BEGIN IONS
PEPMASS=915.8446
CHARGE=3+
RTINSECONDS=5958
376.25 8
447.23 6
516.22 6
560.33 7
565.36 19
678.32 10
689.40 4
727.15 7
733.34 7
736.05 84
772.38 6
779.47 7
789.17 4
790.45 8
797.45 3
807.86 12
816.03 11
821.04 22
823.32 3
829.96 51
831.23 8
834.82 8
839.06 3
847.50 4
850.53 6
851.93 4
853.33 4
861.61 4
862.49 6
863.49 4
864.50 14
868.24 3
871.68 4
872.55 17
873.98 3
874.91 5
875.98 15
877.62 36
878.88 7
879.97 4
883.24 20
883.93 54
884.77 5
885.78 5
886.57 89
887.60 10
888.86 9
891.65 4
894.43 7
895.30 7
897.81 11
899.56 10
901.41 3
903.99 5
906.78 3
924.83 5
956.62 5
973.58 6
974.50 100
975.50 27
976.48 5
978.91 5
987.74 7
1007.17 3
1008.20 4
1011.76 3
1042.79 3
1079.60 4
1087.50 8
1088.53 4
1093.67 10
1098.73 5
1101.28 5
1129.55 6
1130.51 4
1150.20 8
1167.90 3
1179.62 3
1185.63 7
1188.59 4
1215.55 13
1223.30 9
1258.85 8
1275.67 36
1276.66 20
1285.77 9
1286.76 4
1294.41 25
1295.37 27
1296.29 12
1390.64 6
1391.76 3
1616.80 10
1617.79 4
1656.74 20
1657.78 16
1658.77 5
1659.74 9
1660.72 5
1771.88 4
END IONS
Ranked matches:
  [TMT6plex]-ASQQQK[TMT6plex]PEDSTIPSTELAK[TMT6plex] (0.99)
Modifications: a TMT 6/10/11-plex tag on the N-terminus, a TMT 6/10/11-plex tag on K6 and a TMT 6/10/11-plex tag on K19
Error: -1.6 ppm
Intensity explained: 55%
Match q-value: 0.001
Protein's organism: Mus musculus
Measured neutral mass: 2744.512 Da
Termini: one end was not made by the enzyme
Residues the ladder does not order: P7-E8
Ions assigned:
| m/z | ion |
|---|---|
| 376.25 | y1 |
| 447.23 | y2 |
| 516.22 | b3 |
| 560.33 | y3 |
| 565.36 | b6 2+ |
| 678.32 | b8 2+ |
| 689.40 | y4 |
| 736.05 | b9 2+ |
| 779.47 | b10 2+ |
| 790.45 | y5 |
| 816.03 | y18 3+ |
| 821.04 | b11-H2O 2+ |
| 829.96 | b11 2+ |
| 877.62 | y6 |
| 886.57 | b12 2+ |
| 974.50 | y7 |
| 975.50 | y7 iso1 |
| 987.74 | y14 2+ |
| 1087.50 | y8 |
| 1088.53 | y8 iso1 |
| 1093.67 | b16 2+ |
| 1129.55 | b6 |
| 1130.51 | b6 iso1 |
| 1150.20 | b17 2+ |
| 1179.62 | y17 2+ |
| 1185.63 | b18 2+ |
| 1188.59 | y9 |
| 1223.30 | y18 2+ |
| 1275.67 | y10 |
| 1276.66 | y10 iso1 |
| 1390.64 | y11 |
| 1391.76 | y11 iso1 |
| 1616.80 | y13 |
| 1617.79 | y13 iso1 |
| 1771.88 | b12 |

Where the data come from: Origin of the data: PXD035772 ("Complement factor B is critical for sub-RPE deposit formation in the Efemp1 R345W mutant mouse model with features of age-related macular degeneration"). Sample source (organism): Mus musculus. Digested with trypsin. Mass spectrometer Orbitrap Fusion Lumos, fragmentation CID. MS2 resolution: low (0.5 m/z tolerance).